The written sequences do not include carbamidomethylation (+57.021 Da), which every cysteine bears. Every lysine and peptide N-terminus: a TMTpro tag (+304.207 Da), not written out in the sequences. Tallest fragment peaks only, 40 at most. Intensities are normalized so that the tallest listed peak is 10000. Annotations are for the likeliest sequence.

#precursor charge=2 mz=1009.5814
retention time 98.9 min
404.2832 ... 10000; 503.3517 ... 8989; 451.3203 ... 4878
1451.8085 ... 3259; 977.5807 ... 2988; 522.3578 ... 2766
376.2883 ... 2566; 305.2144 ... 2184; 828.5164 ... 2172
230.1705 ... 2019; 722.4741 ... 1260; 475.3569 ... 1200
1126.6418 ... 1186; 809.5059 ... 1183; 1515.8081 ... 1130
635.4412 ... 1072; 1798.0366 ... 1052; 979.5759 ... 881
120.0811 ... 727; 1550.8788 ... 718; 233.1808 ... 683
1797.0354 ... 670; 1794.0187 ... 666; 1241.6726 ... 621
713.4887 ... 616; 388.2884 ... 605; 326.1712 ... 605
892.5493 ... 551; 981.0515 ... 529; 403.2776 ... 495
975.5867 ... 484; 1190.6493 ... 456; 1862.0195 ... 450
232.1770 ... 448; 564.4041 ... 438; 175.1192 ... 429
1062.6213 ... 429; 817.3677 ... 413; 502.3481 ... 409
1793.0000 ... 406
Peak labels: 451.3203 -> y1, 522.3578 -> y2, 635.4412 -> y3, 722.4741 -> y4, 809.5059 -> y5, 1190.6493 -> y8, 1515.8081 -> y11, 404.2832 -> b1, 503.3517 -> b2, 713.4887 -> b4, 828.5164 -> b5, 975.5867 -> b6, 1062.6213 -> b7, 892.5493 -> y6-CH4SO, 979.5759 -> y7-CH4SO, 1126.6418 -> y8-CH4SO, 1241.6726 -> y9-CH4SO, 1451.8085 -> y11-CH4SO, 1550.8788 -> y12-CH4SO, 376.2883 -> a1, 475.3569 -> a2, 977.5807 -> precursor-CH4SO(2+), 326.1712 -> int. PLD, 120.0811 -> Imm-F, 305.2144 -> whole tag
Sequence: VVPLDFSM[+15.9949]SSLAK, firm
Monoisotopic mass: 2017.1415 Da; Mass error: +3.3 ppm; Bonds covered: 11 of 12; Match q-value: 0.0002; Protein match: Mismatch repair endonuclease PMS2 (PMS2, P54278); Observed mass: 2017.148 Da; Residues the ladder does not order: P3-L4

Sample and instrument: Conditions of this sample: organism: Homo sapiens; influenza A virus; strain: A549; material: cells; fraction: F13. Proteolysis: trypsin. The fragmentation method was HCD.